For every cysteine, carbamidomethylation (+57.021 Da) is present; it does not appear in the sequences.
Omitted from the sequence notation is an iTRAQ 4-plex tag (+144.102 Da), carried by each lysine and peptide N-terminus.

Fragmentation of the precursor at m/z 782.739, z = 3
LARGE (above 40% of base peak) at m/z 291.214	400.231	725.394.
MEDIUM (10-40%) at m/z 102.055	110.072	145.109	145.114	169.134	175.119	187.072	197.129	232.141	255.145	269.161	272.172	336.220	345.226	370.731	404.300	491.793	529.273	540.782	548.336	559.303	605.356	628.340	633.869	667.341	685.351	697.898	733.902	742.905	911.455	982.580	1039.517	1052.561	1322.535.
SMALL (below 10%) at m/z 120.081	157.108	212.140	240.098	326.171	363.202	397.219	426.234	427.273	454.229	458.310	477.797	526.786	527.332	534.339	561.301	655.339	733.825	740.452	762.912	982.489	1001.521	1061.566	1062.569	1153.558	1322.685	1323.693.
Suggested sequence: SLLGRS(ph)LELNGAGEPVEGAPR
Assignment confidence: secure
PTMs: phosphorylation on S6 | Molecular formula: C94[13C]3H165N29[15N]O35P | Calculated mass: 2345.1862 Da | Backbone bonds with an ion: 15 of 20 | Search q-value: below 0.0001 | Protein's organism: Mus musculus
Matched peaks:
- y(7), 725.39
- y(4), 400.23
- y(1), 175.12
- y(2)-NH3, 255.15
- int(PV-CO), 169.13
- y(9), 911.46
- y(2), 272.17
- y(5), 529.27
- cleaved tag, 145.11
- b(8)-H3PO4^2+, 491.79
- b(6)-H3PO4^2+, 370.73
- b(11)-H3PO4^2+, 633.87
- int(PV), 197.13
- b(1), 232.14
- b(10)-H3PO4^2+, 605.36
- y(6), 628.34
- y(11), 1039.52
- immonium E, 102.06
- b(2), 345.23
- b(9)-H3PO4^2+, 548.34
- b(8)^2+, 540.78
- b(8)-H3PO4, 982.58
- int(GE), 187.07
- b(5)^2+, 336.22
- b(13)-H3PO4^2+, 697.90
- b(3), 458.31
- y(7)^2+, 363.20
- b(7)-H3PO4^2+, 427.27
- int(PVEGA), 454.23
- y(12), 1153.56
- y(1)-H2O, 157.11
- y(10), 982.49
- b(6)-H3PO4, 740.45
- int(EPV), 326.17

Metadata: The sample comes from Mus musculus. Sample details: material: primary astrocytes; extract: singly phosphorylated peptides; fraction: 2. Proteins were subjected to digestion with trypsin. Measured on Q Exactive.